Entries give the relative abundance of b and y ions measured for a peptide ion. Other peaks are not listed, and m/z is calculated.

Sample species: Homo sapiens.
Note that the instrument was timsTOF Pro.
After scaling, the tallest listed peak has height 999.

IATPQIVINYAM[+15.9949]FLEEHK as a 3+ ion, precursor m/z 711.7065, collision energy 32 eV
284.172 656 [y(2)]; 286.176 999 [b(3)]; 413.214 686 [y(3)]; 542.257 618 [y(4)]; 624.372 283 [b(6)]; 723.440 313 [b(7)]; 755.374 522 [y(12)(2+)]; 802.409 596 [y(6)]; 875.945 790 [y(14)(2+)]; 924.472 835 [y(15)(2+)];
949.445 567 [y(7)]; 974.995 201 [y(16)(2+)]; 1010.514 663 [y(17)(2+)]; 1183.545 350 [y(9)]

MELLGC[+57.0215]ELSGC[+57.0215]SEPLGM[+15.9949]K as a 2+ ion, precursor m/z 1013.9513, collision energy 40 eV
351.170 482 [y(3)]; 374.174 850 [b(3)]; 464.254 694 [y(4)]; 487.258 460 [b(4)]; 544.280 808 [b(5)]; 561.307 999 [y(5)]; 690.349 149 [y(6)]; 704.311 531 [b(6)]; 777.381 808 [y(7)]; 833.353 319 [b(7)];
937.412 269 [y(8)]; 946.437 411 [b(8)]; 994.433 559 [y(9)]; 1033.469 652 [b(9)]; 1081.465 170 [y(10)]; 1090.491 376 [b(10)]; 1194.549 283 [y(11)]; 1540.644 156 [y(14)]

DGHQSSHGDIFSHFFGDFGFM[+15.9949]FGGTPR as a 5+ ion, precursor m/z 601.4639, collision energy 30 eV
272.172 701 [y(2)]; 461.176 521 [b(9)(2+)]; 487.262 999 [y(5)]; 517.718 434 [b(10)(2+)]; 525.205 763 [b(5)]; 591.252 534 [b(11)(2+)]; 634.331 348 [y(6)]; 749.296 273 [b(7)]; 776.832 726 [b(14)(2+)]; 781.366 794 [y(7)];
936.390 577 [b(17)(2+)]; 1009.924 316 [b(18)(2+)]; 1038.435 56 [b(19)(2+)]

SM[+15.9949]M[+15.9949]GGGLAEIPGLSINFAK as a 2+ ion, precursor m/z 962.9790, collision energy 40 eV
235.075 461 [b(2)]; 382.110 645 [b(3)]; 439.132 312 [b(4)]; 479.261 481 [y(4)]; 496.153 379 [b(5)]; 553.174 318 [b(6)]; 592.345 287 [y(5)]; 666.259 430 [b(7)]; 679.377 410 [y(6)]; 737.296 261 [b(8)];
849.483 256 [y(8)]; 866.338 389 [b(9)]; 946.536 999 [y(9)]; 979.422 656 [b(10)]; 1059.620 195 [y(10)]; 1188.662 220 [y(11)]; 1259.699 256 [y(12)]

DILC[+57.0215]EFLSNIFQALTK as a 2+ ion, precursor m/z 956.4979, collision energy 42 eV
229.118 790 [b(2)]; 248.160 854 [y(2)]; 342.202 999 [b(3)]; 432.282 653 [y(4)]; 502.233 411 [b(4)]; 560.340 806 [y(5)]; 631.276 669 [b(5)]; 707.409 774 [y(6)]; 778.344 910 [b(6)]; 820.493 242 [y(7)];
891.428 298 [b(7)]; 934.536 451 [y(8)]; 978.460 266 [b(8)]; 1021.568 475 [y(9)]; 1092.503 540 [b(9)]; 1134.652 983 [y(10)]; 1205.587 395 [b(10)]; 1281.720 524 [y(11)]; 1352.656 338 [b(11)]

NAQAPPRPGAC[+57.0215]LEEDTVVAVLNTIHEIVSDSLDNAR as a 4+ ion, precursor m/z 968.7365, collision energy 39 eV
314.146 622 [b(3)]; 385.183 999 [b(4)]; 475.226 382 [y(4)]; 482.236 342 [b(5)]; 588.310 257 [y(5)]; 681.833 714 [b(13)(2+)]; 735.390 205 [b(7)]; 803.868 605 [b(15)(2+)]; 898.961 622 [y(16)(2+)]; 948.495 679 [y(17)(2+)];
976.469 405 [y(9)]; 984.013 617 [y(18)(2+)]; 1033.547 451 [y(19)(2+)]; 1038.513 445 [b(20)(2+)]; 1089.553 331 [y(10)]; 1095.055 582 [b(21)(2+)]; 1233.616 365 [b(12)]; 1255.640 365 [y(23)(2+)]

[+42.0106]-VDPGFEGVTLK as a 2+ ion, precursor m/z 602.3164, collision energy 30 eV
354.166 360 [b(3)]; 361.245 999 [y(3)]; 460.313 406 [y(4)]; 744.320 206 [b(7)]; 843.388 426 [b(8)]; 1057.520 305 [b(10)]